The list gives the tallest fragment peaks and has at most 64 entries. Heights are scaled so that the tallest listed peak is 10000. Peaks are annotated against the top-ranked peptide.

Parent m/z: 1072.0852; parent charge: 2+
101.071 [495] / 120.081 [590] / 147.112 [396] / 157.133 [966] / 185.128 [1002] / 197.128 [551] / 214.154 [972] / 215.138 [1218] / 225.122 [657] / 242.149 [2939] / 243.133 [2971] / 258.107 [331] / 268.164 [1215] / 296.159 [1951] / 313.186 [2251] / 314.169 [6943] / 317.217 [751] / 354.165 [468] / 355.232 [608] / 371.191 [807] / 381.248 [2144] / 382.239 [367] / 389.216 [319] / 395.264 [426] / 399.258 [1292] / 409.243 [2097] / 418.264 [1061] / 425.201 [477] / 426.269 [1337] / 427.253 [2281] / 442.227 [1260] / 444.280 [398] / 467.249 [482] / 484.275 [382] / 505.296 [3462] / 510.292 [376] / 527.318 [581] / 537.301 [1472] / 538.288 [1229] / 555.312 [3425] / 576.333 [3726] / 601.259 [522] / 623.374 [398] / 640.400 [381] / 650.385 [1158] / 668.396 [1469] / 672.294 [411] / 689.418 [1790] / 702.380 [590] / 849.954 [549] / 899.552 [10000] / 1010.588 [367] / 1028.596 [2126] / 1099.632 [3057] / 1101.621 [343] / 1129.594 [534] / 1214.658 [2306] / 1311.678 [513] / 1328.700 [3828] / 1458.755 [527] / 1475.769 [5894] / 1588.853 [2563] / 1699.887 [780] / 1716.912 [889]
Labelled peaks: y1 = 147.112 | y3 = 317.217 | y4 = 418.264 | y5 = 505.296 | y6 = 576.333 | y7 = 689.418 | y9 = 899.552 | y10 = 1028.596 | y11 = 1099.632 | y12 = 1214.658 | y13 = 1328.700 | y14 = 1475.769 | y15 = 1588.853 | y16 = 1716.912 | b2 = 243.133 | b3 = 314.169 | b4 = 427.253 | b5 = 555.312 | b6 = 668.396 | y10-H2O = 1010.588 | y13-NH3 = 1311.678 | y16-NH3 = 1699.887 | y16-H2O++ = 849.954 | b2-H2O = 225.122 | b3-H2O = 296.159 | b4-H2O = 409.243 | b5-H2O = 537.301 | b5-NH3 = 538.288 | b6-H2O = 650.385 | a2 = 215.138 | a4 = 399.258 | a5 = 527.318 | a6 = 640.400 | internal LA-CO = 157.133 | internal LA = 185.128 | internal IQ-CO = 214.154 | internal IQ = 242.149 | internal AIQ = 313.186 | internal IQI = 355.232 | internal QIF = 389.216 | internal PLLA = 395.264 | internal LAIQ = 426.269 | imm Q = 101.071 | imm F = 120.081
Assignment: ELAIQIFNDAEPLLASTGLK
Certainty: 0.99
Elemental formula: C97H159N23O31
Bonds covered: 16 of 19
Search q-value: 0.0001
Protein's organism: Vibrio cholerae
Order taken from the database: E1-L2, P12-L13, G18-L19

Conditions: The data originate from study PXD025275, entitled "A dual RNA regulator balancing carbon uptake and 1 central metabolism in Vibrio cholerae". The sample under study is from Vibrio cholerae O1 biovar El Tor str. N16961. Recorded for this sample: material: cell lysate immunoprecipitate; genotype: wild type with SPA-tagged vcdP over-expression plasmid; treatment: anti-FLAG pull-down; medium: LB; time: mid-log phase. Proteins were digested with trypsin. The measurements used Q Exactive Plus as the mass spectrometer and HCD for fragmentation.